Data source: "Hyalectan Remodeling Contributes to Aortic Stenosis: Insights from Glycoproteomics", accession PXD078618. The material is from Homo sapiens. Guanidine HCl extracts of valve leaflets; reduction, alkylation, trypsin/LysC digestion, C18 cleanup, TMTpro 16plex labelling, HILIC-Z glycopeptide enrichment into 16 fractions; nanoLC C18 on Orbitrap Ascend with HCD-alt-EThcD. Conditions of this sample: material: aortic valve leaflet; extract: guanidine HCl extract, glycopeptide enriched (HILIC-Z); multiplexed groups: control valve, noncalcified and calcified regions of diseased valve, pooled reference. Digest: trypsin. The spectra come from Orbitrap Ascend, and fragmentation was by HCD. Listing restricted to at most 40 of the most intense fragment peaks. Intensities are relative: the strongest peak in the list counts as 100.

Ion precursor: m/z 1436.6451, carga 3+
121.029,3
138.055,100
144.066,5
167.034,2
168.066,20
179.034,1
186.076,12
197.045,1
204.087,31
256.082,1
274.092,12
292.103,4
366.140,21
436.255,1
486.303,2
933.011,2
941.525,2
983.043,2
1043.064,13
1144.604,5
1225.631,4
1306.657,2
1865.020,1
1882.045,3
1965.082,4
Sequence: unassigned